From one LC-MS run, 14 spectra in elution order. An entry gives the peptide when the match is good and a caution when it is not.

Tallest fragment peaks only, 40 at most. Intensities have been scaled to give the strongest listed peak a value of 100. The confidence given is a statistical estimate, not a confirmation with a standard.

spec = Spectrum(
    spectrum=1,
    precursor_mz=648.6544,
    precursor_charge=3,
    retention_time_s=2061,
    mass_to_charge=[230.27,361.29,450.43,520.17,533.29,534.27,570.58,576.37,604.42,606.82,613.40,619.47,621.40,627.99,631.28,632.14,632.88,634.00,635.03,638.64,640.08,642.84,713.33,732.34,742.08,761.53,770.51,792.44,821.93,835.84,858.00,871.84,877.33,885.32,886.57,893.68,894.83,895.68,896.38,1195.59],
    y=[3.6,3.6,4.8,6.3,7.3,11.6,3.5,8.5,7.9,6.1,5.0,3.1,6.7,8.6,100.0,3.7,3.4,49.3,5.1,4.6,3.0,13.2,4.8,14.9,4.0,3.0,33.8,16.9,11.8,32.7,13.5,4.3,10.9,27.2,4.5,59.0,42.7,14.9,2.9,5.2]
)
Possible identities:
  [TMT6plex]-MTAAQPSETTVGNMVR and a sodium ion in place of a proton (+21.982 Da), position not fixed by the fragments (0.40)
Measured neutral mass: 1942.941 Da
Identified fragments: 361.29 [b1]; 533.29 [b3]; 534.27 [b8++]; 576.37 [y5]; 604.42 [b4]; 606.82 [y11++]; 642.84 [parent-H2O+++]; 713.33 [b12++]; 732.34 [b5]; 742.08 [y14++]; 761.53 [b13-H2O++]; 770.51 [b13++]; 792.44 [y15++]; 835.84 [b14++]; 877.33 [y8]; 885.32 [b15++]; 1195.59 [y11-NH3]

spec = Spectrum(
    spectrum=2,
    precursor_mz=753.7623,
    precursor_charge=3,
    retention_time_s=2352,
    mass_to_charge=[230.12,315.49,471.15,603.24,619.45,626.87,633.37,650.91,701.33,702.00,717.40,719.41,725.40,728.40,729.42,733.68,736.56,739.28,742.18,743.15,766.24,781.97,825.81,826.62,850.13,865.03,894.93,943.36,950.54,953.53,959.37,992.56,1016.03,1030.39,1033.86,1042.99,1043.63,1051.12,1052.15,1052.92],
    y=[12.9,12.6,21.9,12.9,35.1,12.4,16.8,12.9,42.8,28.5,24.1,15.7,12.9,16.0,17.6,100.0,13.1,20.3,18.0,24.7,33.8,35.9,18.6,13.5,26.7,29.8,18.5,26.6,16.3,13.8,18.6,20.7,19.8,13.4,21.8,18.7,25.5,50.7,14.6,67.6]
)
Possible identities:
  [TMT6plex]-IQPEEK[TMT6plex]PVEVSPAVTR with a sodium ion in place of a proton (+21.982 Da) (unlocalised) (0.90)
Measured neutral mass: 2258.265 Da
Identified fragments: 701.33 [b8++]; 729.42 [y7]; 766.24 [b9++]; 781.97 [y12++]; 850.13 [b11-H2O++]; 894.93 [y14++]; 943.36 [b13++]; 959.37 [y15++]; 992.56 [b14++]; 1042.99 [b15++]

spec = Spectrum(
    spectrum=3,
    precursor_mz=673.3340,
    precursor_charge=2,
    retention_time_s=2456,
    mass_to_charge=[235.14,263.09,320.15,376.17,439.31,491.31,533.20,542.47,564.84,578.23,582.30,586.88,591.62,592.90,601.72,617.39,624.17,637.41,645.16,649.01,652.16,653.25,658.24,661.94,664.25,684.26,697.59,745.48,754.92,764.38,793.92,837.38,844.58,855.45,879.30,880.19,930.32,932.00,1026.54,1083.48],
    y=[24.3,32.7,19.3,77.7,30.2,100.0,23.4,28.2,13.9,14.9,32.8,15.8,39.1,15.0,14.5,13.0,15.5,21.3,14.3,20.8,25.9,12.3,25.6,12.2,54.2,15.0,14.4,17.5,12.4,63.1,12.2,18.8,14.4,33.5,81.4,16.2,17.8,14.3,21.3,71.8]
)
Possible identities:
  YVGFDSWDK[TMT6plex] (0.99)
Elemental formula: C61[13C]4H89N12[15N]O18 | Measured neutral mass: 1344.653 Da | Residues the ladder does not order: S6-W7
Identified fragments: 235.14 [a2]; 263.09 [b2]; 320.15 [b3]; 376.17 [y1]; 491.31 [y2]; 542.47 [y7++]; 582.30 [b5]; 591.62 [y8++]; 664.25 [parent-H2O++]; 764.38 [y4]; 837.38 [b7-H2O]; 855.45 [b7]; 879.30 [y5]; 880.19 [y5 13C]; 1026.54 [y6]; 1083.48 [y7]

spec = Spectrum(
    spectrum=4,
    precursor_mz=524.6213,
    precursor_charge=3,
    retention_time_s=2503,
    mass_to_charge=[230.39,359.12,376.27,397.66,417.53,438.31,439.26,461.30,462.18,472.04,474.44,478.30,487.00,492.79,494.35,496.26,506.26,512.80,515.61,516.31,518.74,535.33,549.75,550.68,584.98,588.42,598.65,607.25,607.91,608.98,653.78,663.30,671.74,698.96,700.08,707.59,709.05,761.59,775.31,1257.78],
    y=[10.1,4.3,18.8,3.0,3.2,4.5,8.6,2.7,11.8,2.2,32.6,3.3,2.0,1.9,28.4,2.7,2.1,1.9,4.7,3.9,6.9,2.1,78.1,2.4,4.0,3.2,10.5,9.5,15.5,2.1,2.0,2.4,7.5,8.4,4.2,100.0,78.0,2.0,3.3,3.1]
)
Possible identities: no peptide assigned
Measured neutral mass: 1570.842 Da

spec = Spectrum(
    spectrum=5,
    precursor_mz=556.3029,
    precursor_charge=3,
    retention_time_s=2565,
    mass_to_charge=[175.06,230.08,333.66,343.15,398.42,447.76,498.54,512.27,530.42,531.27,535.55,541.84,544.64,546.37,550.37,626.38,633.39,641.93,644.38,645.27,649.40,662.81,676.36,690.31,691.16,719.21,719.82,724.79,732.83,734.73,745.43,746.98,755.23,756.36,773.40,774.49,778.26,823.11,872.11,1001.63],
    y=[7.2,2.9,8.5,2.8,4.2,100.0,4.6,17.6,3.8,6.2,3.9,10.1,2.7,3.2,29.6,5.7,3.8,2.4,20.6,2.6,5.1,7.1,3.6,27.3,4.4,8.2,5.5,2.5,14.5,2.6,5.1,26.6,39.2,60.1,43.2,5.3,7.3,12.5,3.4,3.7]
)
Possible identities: no reliable match
Measured neutral mass: 1665.887 Da

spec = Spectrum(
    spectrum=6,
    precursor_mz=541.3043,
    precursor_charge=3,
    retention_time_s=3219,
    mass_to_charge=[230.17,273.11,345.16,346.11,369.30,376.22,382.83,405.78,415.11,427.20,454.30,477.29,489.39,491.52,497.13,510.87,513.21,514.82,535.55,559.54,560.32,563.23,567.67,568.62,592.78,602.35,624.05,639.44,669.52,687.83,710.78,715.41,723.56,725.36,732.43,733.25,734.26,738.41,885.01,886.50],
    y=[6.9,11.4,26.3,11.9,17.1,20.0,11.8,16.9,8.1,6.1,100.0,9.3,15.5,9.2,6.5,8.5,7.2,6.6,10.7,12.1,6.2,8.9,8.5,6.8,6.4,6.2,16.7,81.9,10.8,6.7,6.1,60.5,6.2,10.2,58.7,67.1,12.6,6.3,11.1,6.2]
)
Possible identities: no confident match
Measured neutral mass: 1620.891 Da

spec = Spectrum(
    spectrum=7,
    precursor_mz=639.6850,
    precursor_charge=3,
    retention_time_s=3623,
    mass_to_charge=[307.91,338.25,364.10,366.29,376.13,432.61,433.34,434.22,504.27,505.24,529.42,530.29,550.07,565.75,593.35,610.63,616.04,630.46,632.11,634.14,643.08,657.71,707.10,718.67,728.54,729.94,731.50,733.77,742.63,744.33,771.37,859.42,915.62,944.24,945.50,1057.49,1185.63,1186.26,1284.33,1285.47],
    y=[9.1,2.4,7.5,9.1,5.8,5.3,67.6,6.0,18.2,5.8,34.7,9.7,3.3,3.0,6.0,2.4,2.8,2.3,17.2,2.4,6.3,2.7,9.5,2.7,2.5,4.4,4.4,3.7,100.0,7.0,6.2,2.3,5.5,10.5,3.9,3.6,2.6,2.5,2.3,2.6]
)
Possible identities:
  [TMT6plex]-FYGSMELQVQAGK[TMT6plex] isolated at M+1 (0.99)
Elemental formula: C81[13C]8H140N18[15N]2O24S | Measured neutral mass: 1916.033 Da (M+1 peak) | Residues the ladder does not order: F1-E6
Identified fragments: 366.29 [y5++]; 376.13 [y1]; 433.34 [y2]; 434.22 [y2 13C]; 504.27 [y3]; 505.24 [y3 13C]; 529.42 [b7++]; 593.35 [b8++]; 632.11 [y4]; 707.10 [b10++]; 731.50 [y5]; 742.63 [b11++]; 859.42 [y6]; 944.24 [b6]; 1057.49 [b7]; 1185.63 [b8]

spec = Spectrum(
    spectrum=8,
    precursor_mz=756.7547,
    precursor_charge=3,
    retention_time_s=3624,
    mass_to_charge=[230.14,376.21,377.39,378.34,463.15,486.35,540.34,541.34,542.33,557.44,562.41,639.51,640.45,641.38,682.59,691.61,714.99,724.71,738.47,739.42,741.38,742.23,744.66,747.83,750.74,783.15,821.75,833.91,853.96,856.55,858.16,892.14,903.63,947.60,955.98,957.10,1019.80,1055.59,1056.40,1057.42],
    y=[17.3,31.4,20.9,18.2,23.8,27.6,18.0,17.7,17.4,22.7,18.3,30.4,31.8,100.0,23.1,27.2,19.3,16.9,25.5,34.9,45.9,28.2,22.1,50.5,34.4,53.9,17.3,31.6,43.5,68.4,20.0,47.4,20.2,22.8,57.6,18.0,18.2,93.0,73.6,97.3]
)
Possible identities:
  [TMT6plex]-QQAPLVSVSTVSEEVSK[TMT6plex] plus a sodium ion in place of a proton (+21.982 Da), site not determined (0.40)
Measured neutral mass: 2267.242 Da
Identified fragments: 376.21 [y1]; 463.15 [y2]; 486.35 [b2]; 540.34 [b3-NH3]; 557.44 [b3]; 562.41 [y3]; 691.61 [y4]; 853.96 [b14++]; 856.55 [y14++]; 892.14 [y15++]; 903.63 [b15++]; 955.98 [y16++]

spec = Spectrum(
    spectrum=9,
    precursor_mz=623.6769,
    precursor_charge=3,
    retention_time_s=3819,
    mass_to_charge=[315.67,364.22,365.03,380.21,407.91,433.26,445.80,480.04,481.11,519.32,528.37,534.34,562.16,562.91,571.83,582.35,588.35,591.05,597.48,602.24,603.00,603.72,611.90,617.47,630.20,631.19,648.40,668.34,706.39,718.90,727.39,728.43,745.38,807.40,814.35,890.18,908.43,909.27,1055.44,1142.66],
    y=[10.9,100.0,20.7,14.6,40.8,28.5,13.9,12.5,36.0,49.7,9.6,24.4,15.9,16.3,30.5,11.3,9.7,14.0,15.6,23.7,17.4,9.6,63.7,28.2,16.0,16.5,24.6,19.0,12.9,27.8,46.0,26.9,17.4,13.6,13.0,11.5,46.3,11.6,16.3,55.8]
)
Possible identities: unassigned
Measured neutral mass: 1868.009 Da

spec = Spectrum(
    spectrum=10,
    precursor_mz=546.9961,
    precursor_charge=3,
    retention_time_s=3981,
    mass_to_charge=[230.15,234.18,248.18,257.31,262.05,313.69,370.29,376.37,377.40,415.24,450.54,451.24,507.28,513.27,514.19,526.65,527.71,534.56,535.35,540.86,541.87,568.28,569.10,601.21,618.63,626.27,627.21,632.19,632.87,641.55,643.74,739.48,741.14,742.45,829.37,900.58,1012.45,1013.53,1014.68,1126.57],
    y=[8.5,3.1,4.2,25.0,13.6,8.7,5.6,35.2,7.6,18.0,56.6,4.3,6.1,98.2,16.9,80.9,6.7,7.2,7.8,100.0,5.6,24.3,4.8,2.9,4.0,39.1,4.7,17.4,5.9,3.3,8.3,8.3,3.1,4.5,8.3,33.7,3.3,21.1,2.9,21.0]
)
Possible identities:
  [TMT6plex]-D[Dehydrated]GLAFNALIHK[TMT6plex] (0.85)
Elemental formula: C71[13C]8H125N17[15N]2O18 | Measured neutral mass: 1637.966 Da | Residues the ladder does not order: D1-A4, F5-N6
Identified fragments: 257.31 [y2++]; 313.69 [y3++]; 370.29 [y4++]; 376.37 [y1]; 377.40 [y1 13C]; 415.24 [b6++]; 450.54 [b7++]; 507.28 [b8++]; 513.27 [y2]; 514.19 [y2 13C]; 540.86 [parent-H2O+++]; 568.28 [b4]; 569.10 [b4 13C]; 626.27 [y3]; 627.21 [y3 13C]; 632.19 [b10++]; 739.48 [y4]; 829.37 [b6]; 900.58 [b7]; 1013.53 [b8]; 1014.68 [b8 13C]; 1126.57 [b9]

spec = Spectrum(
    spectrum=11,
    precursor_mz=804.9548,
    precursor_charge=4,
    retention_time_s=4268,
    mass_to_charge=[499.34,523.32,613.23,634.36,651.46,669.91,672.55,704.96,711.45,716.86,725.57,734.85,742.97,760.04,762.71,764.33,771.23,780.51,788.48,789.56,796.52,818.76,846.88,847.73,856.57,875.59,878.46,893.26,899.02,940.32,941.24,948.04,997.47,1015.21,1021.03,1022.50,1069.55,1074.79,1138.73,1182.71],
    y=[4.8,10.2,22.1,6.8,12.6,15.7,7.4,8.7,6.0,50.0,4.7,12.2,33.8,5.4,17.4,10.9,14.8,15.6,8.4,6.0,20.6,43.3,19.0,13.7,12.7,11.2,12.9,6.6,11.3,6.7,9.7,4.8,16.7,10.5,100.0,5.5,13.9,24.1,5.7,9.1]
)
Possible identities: unassigned
Measured neutral mass: 3215.790 Da

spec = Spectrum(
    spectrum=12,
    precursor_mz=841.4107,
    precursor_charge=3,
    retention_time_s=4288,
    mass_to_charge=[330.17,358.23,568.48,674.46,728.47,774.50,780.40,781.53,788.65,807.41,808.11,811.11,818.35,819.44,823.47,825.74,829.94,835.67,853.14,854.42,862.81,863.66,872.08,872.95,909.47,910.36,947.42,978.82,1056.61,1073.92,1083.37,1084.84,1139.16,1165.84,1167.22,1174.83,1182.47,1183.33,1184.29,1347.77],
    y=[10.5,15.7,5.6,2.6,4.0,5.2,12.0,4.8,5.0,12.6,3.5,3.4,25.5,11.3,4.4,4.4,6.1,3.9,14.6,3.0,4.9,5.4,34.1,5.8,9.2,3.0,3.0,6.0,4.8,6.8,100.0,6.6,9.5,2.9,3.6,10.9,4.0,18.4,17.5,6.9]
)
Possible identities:
  [TMT6plex]-QPLPDEFLSSPLEPGAC[Carbamidomethyl]NGSR with a sodium ion in place of a proton (+21.982 Da) (unlocalised) (0.40)
Measured neutral mass: 2521.210 Da
Identified fragments: 330.17 [a1]; 358.23 [b1]; 568.48 [b3]; 780.40 [b5]; 781.53 [b5 13C]; 807.41 [y15++]; 818.35 [y8]; 819.44 [y8 13C]; 853.14 [b13++]; 872.08 [y16++]; 909.47 [b6]; 910.36 [b6 13C]; 1056.61 [b7]; 1083.37 [y20++]; 1174.83 [b20++]

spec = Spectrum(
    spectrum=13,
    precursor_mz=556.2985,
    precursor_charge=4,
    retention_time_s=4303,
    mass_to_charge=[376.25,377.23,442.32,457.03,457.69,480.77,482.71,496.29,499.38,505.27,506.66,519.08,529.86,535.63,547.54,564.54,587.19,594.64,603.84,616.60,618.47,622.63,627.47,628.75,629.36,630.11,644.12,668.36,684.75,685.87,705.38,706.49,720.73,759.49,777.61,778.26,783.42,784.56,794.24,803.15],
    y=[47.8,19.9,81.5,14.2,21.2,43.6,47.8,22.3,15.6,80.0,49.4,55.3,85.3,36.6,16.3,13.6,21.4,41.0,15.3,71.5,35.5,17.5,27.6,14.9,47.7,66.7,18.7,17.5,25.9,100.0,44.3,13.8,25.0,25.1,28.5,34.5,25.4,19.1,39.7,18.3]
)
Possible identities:
  [TMT6plex]-LVPEDADEHLFSLEK[TMT6plex] + a sodium ion in place of a proton (+21.982 Da) (site open) (0.90)
Measured neutral mass: 2221.165 Da
Identified fragments: 376.25 [y1]; 442.32 [b2]; 480.77 [y10+++]; 496.29 [b7++]; 505.27 [y2]; 519.08 [y11+++]; 616.60 [y8++]; 618.47 [y3]; 629.36 [b9++]; 668.36 [b4]; 684.75 [y9++]; 685.87 [b10++]; 705.38 [y4]; 706.49 [y4 13C]; 759.49 [b11++]; 778.26 [y11++]; 783.42 [b5]; 803.15 [b12++]

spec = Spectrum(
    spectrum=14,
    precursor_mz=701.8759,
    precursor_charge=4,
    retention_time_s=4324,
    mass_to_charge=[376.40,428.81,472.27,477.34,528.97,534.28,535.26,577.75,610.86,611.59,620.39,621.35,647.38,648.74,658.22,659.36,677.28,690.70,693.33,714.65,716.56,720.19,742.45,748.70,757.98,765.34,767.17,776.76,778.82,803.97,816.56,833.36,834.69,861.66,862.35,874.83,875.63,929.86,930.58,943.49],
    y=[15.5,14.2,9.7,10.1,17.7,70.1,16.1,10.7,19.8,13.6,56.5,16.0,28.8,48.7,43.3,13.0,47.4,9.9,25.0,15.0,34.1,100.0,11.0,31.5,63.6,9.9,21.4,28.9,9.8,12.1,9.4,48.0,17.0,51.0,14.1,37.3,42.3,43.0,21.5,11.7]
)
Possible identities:
  [TMT6plex]-AQTEGINISEEALNHLGEIGTK[TMT6plex] plus a sodium ion in place of a proton (+21.982 Da), site not determined (0.90)
Measured neutral mass: 2803.474 Da
Identified fragments: 376.40 [y1]; 477.34 [y2]; 534.28 [y3]; 535.26 [y3 13C]; 647.38 [y4]; 716.56 [b5]; 816.56 [y6-NH3]; 833.36 [y6]; 861.66 [b14++]; 874.83 [y14++]; 929.86 [b15++]; 943.49 [b7]

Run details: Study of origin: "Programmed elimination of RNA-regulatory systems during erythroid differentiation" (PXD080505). Organisms in this study: Homo sapiens and Mus musculus. The study asks how the CTLH (GID) ubiquitin ligase complex, directed by YPEL5, eliminates RNA-regulatory proteins during late erythropoiesis. These runs are the 12 basic reversed-phase fractions of one TMT-multiplexed proteomics experiment on sorted blood reticulocytes, apparently comparing mice deficient in UBE2H or MAEA (CTLH pathway components) with controls. Sorted reticulocytes lysed in urea, reduced/alkylated, chloroform-methanol precipitated, Trypsin/LysC digested, TMT labeled, pooled, basic pH reversed-phase fractionated (12 fractions), nanoLC on Accucore C18, Orbitrap Lumos/Ascend with FAIMS in SPS-MS3 mode. Protein digestion was performed with trypsin. Ion dissociation was performed by CID. Fragment m/z values are accurate only to about 0.5.